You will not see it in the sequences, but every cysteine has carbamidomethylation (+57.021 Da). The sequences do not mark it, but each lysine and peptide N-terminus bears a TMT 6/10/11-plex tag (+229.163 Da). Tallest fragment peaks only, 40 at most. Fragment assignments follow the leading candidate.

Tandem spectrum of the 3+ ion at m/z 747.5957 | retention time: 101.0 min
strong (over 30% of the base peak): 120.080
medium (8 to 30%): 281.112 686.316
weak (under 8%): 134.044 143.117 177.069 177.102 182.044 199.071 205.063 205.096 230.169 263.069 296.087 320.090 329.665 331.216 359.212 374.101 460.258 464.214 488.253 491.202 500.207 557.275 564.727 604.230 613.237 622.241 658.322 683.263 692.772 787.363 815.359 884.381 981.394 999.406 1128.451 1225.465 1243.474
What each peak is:
ion	m/z
y1 +D	134.044
y2 +F	281.112
b1 +E	359.212
b2 +E	488.253
b3-H3PO4	557.275
b4-H3PO4	686.316
b5-H3PO4	815.359
a1	331.216
a2	460.258
internal-M[+15.9949]G-CO	177.069
internal-GF-CO	177.102
internal-M[+15.9949]G	205.063
internal-GF	205.096
internal-DM[+15.9949]	263.069
internal-DM[+15.9949]G	320.090
Imm-F	120.080
cleaved tag	230.169
Top hit: EES[+79.9663]EES[+79.9663]DEDM[+15.9949]GFGLFD, probability 90%
Formula: C84[13C]4H128N17[15N]O44P2S; Monoisotopic mass: 2239.7632 Da; Mass error: +0.9 ppm; Intensity explained: 72%; Observed mass: 2239.765 Da; Stretches of unproven order: S3-L14

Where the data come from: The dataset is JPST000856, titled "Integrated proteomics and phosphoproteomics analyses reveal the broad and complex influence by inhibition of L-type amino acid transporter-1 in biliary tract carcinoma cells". The sample was obtained from Homo sapiens. Sample details: strain: KKU-100; material: biliary tract cancer cells; extract: IMAC phosphopeptide enrichment. The sample was digested using trypsin. Instrument used: Q Exactive.